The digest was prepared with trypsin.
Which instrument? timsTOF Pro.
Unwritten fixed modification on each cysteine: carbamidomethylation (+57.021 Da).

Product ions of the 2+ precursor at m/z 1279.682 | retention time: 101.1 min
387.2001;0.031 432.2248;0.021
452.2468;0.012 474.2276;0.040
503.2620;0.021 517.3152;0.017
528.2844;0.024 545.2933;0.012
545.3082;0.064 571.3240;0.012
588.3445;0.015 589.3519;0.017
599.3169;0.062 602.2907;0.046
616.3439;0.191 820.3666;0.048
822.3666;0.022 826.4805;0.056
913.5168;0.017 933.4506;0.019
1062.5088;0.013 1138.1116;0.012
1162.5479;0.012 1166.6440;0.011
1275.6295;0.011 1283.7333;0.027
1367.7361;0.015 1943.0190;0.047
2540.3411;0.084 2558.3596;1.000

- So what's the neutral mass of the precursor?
  Using (m/z − 1.00728) × 2, the mass is 2557.349 Da.

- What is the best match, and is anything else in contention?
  {"ANVFLAPISISAVLTQLSMGASPDR": 0.99}

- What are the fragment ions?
  y3: 387.2001
b4: 432.2248
y4: 474.2276
a5: 517.3152
b5-NH3: 528.2844
b5: 545.3082
b6-NH3: 599.3169
y6: 602.2907
b6: 616.3439
y8: 820.3666
b8: 826.4805
b9: 913.5168
y9: 933.4506
y11: 1162.5479
b12-H2O: 1166.6440
y12: 1275.6295
b13: 1283.7333
y19: 1943.0190
parent: 2558.3596